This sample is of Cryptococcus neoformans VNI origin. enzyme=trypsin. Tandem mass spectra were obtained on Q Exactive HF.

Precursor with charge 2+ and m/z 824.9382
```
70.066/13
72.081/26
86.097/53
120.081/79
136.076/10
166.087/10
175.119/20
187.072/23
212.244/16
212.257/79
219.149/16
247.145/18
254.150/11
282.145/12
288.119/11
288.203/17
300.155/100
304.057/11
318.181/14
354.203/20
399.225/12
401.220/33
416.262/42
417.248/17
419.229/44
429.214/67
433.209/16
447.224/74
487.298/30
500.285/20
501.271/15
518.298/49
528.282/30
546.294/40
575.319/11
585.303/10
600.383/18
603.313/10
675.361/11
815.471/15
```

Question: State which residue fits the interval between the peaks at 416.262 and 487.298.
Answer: Observed difference: 71.036. Matching residue: alanine (A). Residue mass: 71.037.

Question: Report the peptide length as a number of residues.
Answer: 18 amino acid residues.

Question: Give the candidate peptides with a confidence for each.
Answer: {"EGLFVGGSSGSALAGALR": "almost certain"}

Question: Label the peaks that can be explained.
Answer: 72.081 immonium V, 86.097 immonium L/I, 120.081 immonium F, 175.119 y1, 187.072 b2, 219.149 FV-CO internal, 247.145 FV internal, 282.145 b3-H2O, 288.203 y2, 300.155 b3, 318.181 GLF internal, 416.262 y4, 417.248 GLFV internal, 419.229 a4, 429.214 b4-H2O, 447.224 b4, 487.298 y5, 518.298 a5, 528.282 b5-H2O, 546.294 b5, 575.319 a6, 585.303 b6-H2O, 600.383 y6, 603.313 b6, 675.361 y15 2+, 815.471 y9

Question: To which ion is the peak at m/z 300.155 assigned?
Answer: At m/z 300.155: b3, corresponding to the first 3 residues (EGL), charge 1+.